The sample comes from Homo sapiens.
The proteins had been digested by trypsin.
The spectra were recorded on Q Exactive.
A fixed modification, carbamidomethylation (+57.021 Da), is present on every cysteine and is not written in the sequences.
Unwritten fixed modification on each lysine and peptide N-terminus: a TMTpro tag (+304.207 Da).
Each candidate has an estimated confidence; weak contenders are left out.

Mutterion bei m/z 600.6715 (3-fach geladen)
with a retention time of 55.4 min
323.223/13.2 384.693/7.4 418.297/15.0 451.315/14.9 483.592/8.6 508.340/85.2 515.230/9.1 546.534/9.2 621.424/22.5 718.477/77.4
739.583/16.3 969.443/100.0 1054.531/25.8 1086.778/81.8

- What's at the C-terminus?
  Lysine (K)

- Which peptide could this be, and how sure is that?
  LCSSCGLPLGK - almost certain

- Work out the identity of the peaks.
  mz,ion
418.297,b1
451.315,y1
508.340,y2
621.424,y3
718.477,y4
969.443,b6

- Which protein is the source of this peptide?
  LIM and calponin homology domains-containing protein 1 (LIMCH1, Q9UPQ0), residues 1012 to 1022.

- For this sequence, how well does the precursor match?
  Theory gives m/z 600.6716; the error is then -0.2 ppm.

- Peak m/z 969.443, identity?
  Ion b6 is the peak at m/z 969.443: the first 6 residues (LCSSCG), charge 1+.